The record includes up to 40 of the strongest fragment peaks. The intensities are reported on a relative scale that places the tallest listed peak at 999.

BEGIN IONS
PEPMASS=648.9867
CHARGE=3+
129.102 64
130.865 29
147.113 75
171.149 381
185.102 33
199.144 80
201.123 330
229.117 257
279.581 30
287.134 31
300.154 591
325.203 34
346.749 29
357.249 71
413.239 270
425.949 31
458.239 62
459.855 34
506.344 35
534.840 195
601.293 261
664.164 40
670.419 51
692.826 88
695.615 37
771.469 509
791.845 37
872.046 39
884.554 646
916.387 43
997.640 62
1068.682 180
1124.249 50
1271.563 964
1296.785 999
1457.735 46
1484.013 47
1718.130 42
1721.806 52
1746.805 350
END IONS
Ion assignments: 147.113 y1 +K, 601.293 y5, 1271.563 y11, 692.826 y12++ +L, 1746.805 y16, 199.144 b2 +VV, 129.102 y1-H2O, 171.149 a2
Sequences that fit:
1) VVGGFTLPGHESYPENNK 0.90
Elemental formula: C87H129N23O28
Monoisotopic mass: 1943.9377 Da
Mass error: +0.3 ppm
Matched intensity: 31%
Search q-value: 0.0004
Neutral mass: 1943.938 Da
Order not shown by the fragments: G3-T6, P8-Y13, P14-N17

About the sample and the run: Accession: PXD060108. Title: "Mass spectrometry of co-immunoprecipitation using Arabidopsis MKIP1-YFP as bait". organism=Arabidopsis thaliana. Recorded for this sample: strain: Col-0; extract: anti-YFP co-immunoprecipitate. The proteins were cleaved with trypsin. Instrument | Q Exactive. The software merged each recognised isotope cluster into one peak at charge 1.